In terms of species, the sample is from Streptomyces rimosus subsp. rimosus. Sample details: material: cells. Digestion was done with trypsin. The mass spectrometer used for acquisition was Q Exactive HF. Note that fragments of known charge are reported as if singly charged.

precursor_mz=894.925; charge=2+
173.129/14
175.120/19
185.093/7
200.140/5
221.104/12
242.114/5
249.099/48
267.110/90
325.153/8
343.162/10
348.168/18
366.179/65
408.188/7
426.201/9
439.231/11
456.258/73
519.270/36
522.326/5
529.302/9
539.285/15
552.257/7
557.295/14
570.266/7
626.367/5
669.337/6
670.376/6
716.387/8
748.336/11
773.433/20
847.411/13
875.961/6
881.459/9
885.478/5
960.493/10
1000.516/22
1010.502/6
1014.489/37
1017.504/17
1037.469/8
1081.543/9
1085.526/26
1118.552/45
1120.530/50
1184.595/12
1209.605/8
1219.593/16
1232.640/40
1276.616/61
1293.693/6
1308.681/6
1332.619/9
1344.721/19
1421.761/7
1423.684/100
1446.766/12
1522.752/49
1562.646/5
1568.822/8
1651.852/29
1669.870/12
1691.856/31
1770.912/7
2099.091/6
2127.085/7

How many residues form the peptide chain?
It contains 15 residues.

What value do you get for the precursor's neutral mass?
In daltons, 1787.835, from (m/z − 1.00728) × 2.

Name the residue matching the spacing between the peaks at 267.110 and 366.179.
The gap amounts to 99.069; the matching residue is valine (V) at residue mass 99.068.

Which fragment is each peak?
[(175.120, "y1"), (249.099, "b2-H2O"), (267.110, "b2"), (348.168, "b3-H2O"), (366.179, "b3"), (519.270, "y4"), (552.257, "b5-H2O"), (570.266, "b5"), (669.337, "b6"), (748.336, "y6"), (847.411, "y7"), (960.493, "y8"), (1120.530, "y9"), (1219.593, "y10"), (1276.616, "y11"), (1423.684, "y12"), (1522.752, "y13")]

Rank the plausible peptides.
EHVFGVC(+57.02)LVNDWSAR (confidence 99%)

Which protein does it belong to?
fumarylacetoacetase (SRIMR7_22005, A0ABY3Z4S6), residues 218 to 232.

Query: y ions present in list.
y1, y4, y6, y7, y8, y9, y10, y11, y12 and y13.